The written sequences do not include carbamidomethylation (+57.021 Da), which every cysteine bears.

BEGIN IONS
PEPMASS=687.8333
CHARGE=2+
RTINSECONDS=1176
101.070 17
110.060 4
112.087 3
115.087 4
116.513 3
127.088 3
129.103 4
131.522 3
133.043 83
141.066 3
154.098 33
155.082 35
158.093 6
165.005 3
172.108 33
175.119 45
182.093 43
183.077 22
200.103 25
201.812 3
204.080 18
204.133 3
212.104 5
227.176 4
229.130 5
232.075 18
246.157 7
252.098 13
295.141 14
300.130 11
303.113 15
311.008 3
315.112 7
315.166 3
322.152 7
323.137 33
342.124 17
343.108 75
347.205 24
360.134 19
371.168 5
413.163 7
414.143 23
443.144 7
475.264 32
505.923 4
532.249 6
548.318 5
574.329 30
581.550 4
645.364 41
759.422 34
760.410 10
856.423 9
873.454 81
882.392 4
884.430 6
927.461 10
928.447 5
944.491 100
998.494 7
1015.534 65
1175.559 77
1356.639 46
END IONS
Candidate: QACAANNAVQTAR (0.99)
Mods: only the fixed ones
Chemical formula: C53H91N21O20S
Mass error: +3.7 ppm
Intensity explained: 78%
Peak assignments:
mz,ion
101.07,a1+
112.09,Imm-R-NH3
133.04,Imm-C(cam)
158.09,y1-NH3+
172.11,a2+
175.12,y1+
182.09,b2-H2O+
183.08,b2-NH3+
200.10,b2+
204.08,int(AC-CO)
229.13,y2-NH3+
232.08,int(AC)
246.16,y2+
300.13,int(ANN)
303.11,int(ACA)
342.12,b3-H2O+
343.11,b3-NH3+
347.21,y3+
360.13,b3+
371.17,int(AANN)
413.16,b4-H2O+
414.14,b4-NH3+
475.26,y4+
574.33,y5+
645.36,y6+
759.42,y7+
856.42,y8-NH3+
873.45,y8+
882.39,b9-H2O+
927.46,y9-NH3+
944.49,y9+
998.49,y10-NH3+
1015.53,y10+
1175.56,y11+

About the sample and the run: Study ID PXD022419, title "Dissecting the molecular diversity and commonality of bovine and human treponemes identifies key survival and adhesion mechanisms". Conditions of this sample: material: cell pellet. Proteolytic enzyme: trypsin. MS used: Q Exactive.